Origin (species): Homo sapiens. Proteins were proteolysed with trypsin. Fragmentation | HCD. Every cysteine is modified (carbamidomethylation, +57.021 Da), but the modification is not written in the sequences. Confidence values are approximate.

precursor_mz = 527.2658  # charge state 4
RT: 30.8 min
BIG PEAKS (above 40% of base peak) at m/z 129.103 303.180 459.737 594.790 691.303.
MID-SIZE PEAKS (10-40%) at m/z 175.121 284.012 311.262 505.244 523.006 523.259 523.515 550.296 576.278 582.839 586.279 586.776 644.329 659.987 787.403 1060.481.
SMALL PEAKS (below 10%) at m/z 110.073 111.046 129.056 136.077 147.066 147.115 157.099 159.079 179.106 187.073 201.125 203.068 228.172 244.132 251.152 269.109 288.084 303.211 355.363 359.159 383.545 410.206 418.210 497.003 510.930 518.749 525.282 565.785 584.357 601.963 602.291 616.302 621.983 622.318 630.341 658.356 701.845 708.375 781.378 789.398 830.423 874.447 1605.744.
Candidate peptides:
#1 KDDGLQYRPDVKDASDQR | firm
Modified residues: none; Share of listed intensity explained: 65%; Measured neutral mass: 2105.034 Da
Marked peaks: 136.08 (Imm-Y) | 159.08 (AS internal) | 175.12 (y1) | 187.07 (DA internal) | 203.07 (SD internal) | 228.17 (VK internal) | 244.13 (b2) | 288.08 (DDG internal) | 303.18 (y2) | 359.16 (b3) | 410.21 (y7++) | 418.21 (y3) | 459.74 (y8++) | 505.24 (y4) | 510.93 (b13+++) | 523.01 (prec-NH3++++) | 523.26 (prec-NH3++++ isotope) | 565.79 (y10++) | 576.28 (y5) | 586.28 (b10-NH3++) | 586.78 (b10-NH3++ isotope) | 594.79 (b10++) | 601.96 (b16+++) | 644.33 (b11++) | 659.99 (y17+++) | 691.30 (y6) | 708.38 (b12++) | 789.40 (y13++) | 874.45 (y15++)